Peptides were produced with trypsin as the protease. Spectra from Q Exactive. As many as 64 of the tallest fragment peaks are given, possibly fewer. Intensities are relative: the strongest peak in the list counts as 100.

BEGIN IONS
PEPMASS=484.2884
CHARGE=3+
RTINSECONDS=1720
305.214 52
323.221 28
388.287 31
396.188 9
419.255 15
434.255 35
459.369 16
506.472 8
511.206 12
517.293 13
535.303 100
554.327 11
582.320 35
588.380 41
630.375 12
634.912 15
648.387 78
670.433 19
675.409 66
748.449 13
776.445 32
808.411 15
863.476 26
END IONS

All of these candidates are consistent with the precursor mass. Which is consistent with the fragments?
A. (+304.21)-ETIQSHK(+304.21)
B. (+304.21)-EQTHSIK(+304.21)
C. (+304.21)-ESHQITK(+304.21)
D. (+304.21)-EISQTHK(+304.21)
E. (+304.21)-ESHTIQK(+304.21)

A = (+304.21)-ETIQSHK(+304.21).

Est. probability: 98%
Peak identities:
| m/z | ion |
|---|---|
| 305.214 | cleaved tag |
| 434.255 | b1 |
| 517.293 | b2-H2O |
| 535.303 | b2 |
| 588.380 | y2 |
| 630.375 | b3-H2O |
| 648.387 | b3 |
| 675.409 | y3 |
| 748.449 | a4 |
| 776.445 | b4 |
| 863.476 | b5 |